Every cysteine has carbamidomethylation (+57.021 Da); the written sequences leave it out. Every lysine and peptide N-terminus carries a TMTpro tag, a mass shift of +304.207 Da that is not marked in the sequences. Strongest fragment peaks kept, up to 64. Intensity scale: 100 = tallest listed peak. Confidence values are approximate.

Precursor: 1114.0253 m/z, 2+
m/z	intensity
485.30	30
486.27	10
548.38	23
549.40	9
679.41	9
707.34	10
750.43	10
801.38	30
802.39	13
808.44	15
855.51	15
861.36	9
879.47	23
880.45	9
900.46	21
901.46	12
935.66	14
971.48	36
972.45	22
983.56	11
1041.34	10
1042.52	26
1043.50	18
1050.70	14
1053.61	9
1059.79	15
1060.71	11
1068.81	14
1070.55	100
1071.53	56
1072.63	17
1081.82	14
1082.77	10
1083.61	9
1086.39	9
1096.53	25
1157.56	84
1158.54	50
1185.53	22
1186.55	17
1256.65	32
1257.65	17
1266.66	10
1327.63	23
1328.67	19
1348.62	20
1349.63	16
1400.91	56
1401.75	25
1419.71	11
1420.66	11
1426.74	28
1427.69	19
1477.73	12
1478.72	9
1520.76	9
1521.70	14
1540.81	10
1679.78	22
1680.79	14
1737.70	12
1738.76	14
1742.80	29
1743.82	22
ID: GQGCTAYDVAVNSDFYR 99%
Chemical formula: C90[13C]7H144N24[15N]2O32S
Theoretical neutral mass: 2226.0336 Da
Bonds covered: 12 of 16
Protein: PIH1 domain-containing protein 1 (PIH1D1, Q9NWS0)
Protein's organism: Homo sapiens
Precursor neutral mass: 2226.036 Da
Order taken from the database: G1-Q2, S13-D14, F15-R17
Labelled peaks:
y(9) 1070.55
b(8) 1157.56
y(9) M+1 1071.53
b(8) M+1 1158.54
y(8) 971.48
b(9) 1256.65
y(3) 485.30
y(6) 801.38
b(14) 1742.80
b(11) 1426.74
b(7) 1042.52
b(6) 879.47
b(10) 1327.63
y(8) M+1 972.45
b(14) M+1 1743.82
y(10) 1185.53
y(7) 900.46
y(11) 1348.62
b(11) M+1 1427.69
b(10) M+1 1328.67
b(7) M+1 1043.50
y(10) M+1 1186.55
b(9) M+1 1257.65
y(11) M+1 1349.63
b(5) 808.44
y(14) 1680.79
y(15) M+1 1738.76
y(6) M+1 802.39
y(15) 1737.70
y(7) M+1 901.46
y(12) M+1 1420.66
y(12) 1419.71
b(12) 1540.81
b(4) 707.34
b(6) M+1 880.45
y(13) 1520.76
b(6)-H2O 861.36
a(4) 679.41

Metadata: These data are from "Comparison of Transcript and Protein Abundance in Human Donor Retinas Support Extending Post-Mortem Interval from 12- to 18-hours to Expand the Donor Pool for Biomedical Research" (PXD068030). The biological material was derived from Homo sapiens. The sample: material: retina (macular punch inferior to fovea); mixed in multiplex: post-mortem interval 12 h and 18 h, 7 donors; fraction: high pH fraction 21% acetonitrile. Digestion: trypsin. Peptides were fragmented with CID and the spectra were recorded on Orbitrap Eclipse. The fragment scans are low resolution (about ±0.5 m/z).